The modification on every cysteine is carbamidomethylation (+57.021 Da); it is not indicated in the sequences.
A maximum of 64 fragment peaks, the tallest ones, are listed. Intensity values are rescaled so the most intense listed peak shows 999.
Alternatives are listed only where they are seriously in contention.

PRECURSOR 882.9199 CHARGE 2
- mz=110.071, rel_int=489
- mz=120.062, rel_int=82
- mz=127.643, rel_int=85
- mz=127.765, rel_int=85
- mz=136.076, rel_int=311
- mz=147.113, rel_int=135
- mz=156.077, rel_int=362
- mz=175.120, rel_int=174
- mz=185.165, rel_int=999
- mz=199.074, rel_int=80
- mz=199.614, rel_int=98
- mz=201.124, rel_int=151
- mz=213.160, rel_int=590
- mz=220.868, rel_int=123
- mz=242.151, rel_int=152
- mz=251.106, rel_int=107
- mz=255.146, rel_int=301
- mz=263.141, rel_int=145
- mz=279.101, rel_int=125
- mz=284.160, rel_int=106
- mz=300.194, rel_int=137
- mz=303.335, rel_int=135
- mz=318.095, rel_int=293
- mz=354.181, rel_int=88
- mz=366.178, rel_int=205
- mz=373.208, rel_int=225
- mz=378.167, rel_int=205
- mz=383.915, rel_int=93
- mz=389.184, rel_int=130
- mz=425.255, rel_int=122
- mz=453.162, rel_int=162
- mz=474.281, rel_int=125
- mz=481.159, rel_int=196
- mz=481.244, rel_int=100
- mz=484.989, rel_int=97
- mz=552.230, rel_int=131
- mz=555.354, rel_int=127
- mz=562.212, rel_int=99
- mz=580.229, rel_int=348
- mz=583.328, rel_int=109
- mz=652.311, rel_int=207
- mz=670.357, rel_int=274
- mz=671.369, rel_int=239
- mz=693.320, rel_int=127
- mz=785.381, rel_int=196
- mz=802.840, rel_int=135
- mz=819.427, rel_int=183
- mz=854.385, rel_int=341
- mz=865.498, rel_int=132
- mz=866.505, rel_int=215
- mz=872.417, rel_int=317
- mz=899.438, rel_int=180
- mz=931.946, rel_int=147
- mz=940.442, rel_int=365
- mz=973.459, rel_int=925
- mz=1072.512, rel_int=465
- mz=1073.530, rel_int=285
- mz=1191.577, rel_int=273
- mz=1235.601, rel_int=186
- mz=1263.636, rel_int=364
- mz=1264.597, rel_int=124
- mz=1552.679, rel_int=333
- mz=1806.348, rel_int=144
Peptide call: VISDDYVTSDSGTGIVH (0.99)
Modifications: none; Chemical formula: C75H117N19O30; Calculated mass: 1763.8214 Da; Error: +2.2 ppm; Matched intensity: 53%; Bond coverage: 12 of 16; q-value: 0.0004; Residues whose order the peaks leave open: V1-I2, G12-T13, G14-I15
Fragment assignments: {"immonium H": 110.07, "immonium Y": 136.08, "y1": 156.08, "a2": 185.17, "internal IS": 201.12, "b2": 213.16, "internal DY-28": 251.11, "y2": 255.15, "internal YV": 263.14, "internal DY": 279.10, "b3": 300.19, "internal SDD": 318.10, "internal DYV": 378.17, "y4": 425.26, "internal SDDY": 481.16, "y6": 583.33, "y7": 670.36, "b6": 693.32, "y8": 785.38, "y9": 872.42, "y10": 973.46, "y11": 1072.51, "y12": 1235.60, "y15": 1552.68}

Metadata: Enzymatic digestion was performed using trypsin. Fragmentation: HCD.